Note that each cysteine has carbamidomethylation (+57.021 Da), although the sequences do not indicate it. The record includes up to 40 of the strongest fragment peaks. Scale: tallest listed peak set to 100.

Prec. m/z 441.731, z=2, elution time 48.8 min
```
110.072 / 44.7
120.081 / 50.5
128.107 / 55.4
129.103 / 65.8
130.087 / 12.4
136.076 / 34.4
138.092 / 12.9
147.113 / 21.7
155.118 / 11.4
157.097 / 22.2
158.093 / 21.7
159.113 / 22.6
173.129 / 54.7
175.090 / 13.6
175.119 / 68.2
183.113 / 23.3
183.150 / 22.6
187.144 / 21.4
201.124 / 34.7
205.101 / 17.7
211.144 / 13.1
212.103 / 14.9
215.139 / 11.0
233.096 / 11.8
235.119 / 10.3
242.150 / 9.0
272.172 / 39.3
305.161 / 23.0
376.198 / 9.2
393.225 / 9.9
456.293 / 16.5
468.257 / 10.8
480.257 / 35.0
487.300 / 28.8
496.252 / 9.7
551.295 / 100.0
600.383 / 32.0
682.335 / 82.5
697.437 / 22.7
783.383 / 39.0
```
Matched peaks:
551.295: y5+
682.335: y6+
175.119: y1+
173.129: a2+
120.081: Imm-F
783.383: y7+
480.257: y4+
201.124: b2+
183.113: b2-H2O+
305.161: y2-NH3+
158.093: y1-NH3+
205.101: int TM-CO
233.096: int TM
393.225: y3+
376.198: y3-NH3+
Peptide call: VTMASAFR 0.99
PTMs: none; Molecular formula: C38H63N11O11S; Monoisotopic mass: 881.4429 Da; Share of listed intensity explained: 50%; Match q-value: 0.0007; Protein match: FSD1-like protein (Fsd1l, Q8BYN5); Protein positions: 124-131; Protein's organism: Mus musculus; Measured neutral mass: 881.447 Da; Residues the ladder does not order: A6-F7

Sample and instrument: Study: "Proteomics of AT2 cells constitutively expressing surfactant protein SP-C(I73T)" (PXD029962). Species sampled: Mus musculus. Sample details: strain: C57BL/6J; material: isolated lung alveolar type 2 cells; genotype: Sftpc I73T knock-in (I73T/CreERT). The peptides result from digestion with trypsin. The mass spectrometer used was Q Exactive HF, with HCD as the fragmentation method.